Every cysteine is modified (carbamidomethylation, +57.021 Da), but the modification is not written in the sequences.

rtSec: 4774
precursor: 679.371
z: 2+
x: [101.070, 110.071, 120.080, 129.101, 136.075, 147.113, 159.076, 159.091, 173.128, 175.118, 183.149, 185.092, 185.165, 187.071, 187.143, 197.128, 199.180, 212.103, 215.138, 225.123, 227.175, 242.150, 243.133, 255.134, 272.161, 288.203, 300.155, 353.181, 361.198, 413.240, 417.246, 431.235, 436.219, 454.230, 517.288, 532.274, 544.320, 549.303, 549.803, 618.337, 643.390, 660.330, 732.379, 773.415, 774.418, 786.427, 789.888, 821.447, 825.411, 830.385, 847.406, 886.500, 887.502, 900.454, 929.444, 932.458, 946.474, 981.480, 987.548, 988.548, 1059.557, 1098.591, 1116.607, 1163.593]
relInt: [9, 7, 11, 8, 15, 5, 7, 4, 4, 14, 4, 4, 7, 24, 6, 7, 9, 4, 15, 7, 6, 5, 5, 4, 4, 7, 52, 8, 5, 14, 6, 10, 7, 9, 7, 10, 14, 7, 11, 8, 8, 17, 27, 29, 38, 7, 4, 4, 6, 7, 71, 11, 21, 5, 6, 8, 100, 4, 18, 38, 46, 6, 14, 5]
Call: ELQTLLQDELR [99%]
Calculated monoisotopic mass: 1356.7249 Da
Explained intensity: 20%
Backbone bonds with an ion: 9 of 10
Source protein: Uncharacterized protein (TGME49_213010, S8GRI2)
Location: 674-684
Precursor neutral mass: 1356.727 Da
Fragment annotation: 101.070 Q immonium, 175.118 y1, 215.138 a2, 225.123 b2-H2O, 243.133 b2, 288.203 y2, 353.181 b3-H2O, 417.246 y3, 454.230 b4-H2O, 532.274 y4, 549.303 y9-H2O^2, 660.330 y5, 773.415 y6, 886.500 y7, 987.548 y8

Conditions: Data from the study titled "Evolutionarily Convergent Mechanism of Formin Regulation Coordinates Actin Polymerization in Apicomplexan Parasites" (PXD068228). The sample comes from Toxoplasma gondii ME49. Recorded for this sample: strain: ME49; extract: in-gel tryptic digest. Protein cleavage by trypsin. Tandem mass spectra were obtained on Orbitrap Eclipse.